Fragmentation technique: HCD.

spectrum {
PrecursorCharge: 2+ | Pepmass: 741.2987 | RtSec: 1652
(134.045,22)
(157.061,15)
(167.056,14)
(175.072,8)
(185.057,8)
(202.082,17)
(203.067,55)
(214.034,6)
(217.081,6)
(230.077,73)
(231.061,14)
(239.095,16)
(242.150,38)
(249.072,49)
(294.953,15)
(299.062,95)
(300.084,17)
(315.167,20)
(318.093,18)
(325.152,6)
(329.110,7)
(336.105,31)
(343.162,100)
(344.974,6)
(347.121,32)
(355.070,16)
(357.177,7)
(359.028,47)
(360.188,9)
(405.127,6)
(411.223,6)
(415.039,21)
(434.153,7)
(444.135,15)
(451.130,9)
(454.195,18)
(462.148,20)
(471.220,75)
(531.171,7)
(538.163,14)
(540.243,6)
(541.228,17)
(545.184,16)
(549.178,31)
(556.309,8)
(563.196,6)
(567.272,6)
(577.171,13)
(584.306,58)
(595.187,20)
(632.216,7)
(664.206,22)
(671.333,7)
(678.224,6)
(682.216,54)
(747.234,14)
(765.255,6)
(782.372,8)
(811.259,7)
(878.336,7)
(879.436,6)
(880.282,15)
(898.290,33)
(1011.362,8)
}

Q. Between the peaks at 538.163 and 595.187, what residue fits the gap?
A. With a residue mass of 57.021, glycine (G) matches the gap of 57.024.

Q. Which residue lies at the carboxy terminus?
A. D, that is, aspartate.

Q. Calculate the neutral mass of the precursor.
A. From (m/z − 1.00728) × 2 we get 1480.583 Da.

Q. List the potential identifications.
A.
  NDLQLSESGSDSDD [0.99]

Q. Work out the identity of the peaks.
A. y1 = 134.045, internal SD-CO = 175.072, internal SD-H2O = 185.057, a2 = 202.082, internal SD = 203.067, internal SE = 217.081, b2 = 230.077, y2-H2O = 231.061, internal LQ = 242.150, y2 = 249.072, a3 = 315.167, y3-H2O = 318.093, b3-H2O = 325.152, y3 = 336.105, b3 = 343.162, internal SGSD = 347.121, internal DLQ = 357.177, internal SDSD = 405.127, y4 = 451.130, b4-NH3 = 454.195, b4 = 471.220, y5 = 538.163, a5 = 556.309, b5-NH3 = 567.272, y6-H2O = 577.171, b5 = 584.306, y6 = 595.187, y7-H2O = 664.206, b6 = 671.333, y7 = 682.216, b7-H2O = 782.372, y8 = 811.259, y9-H2O = 880.282, y9 = 898.290

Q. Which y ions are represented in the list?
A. y1, y2, y3, y4, y5, y6, y7, y8 and y9.

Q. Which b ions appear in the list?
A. b2, b3, b4, b5 and b6.

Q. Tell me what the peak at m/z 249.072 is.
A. m/z 249.072 represents y2, namely the last 2 residues (DD), charge 1+.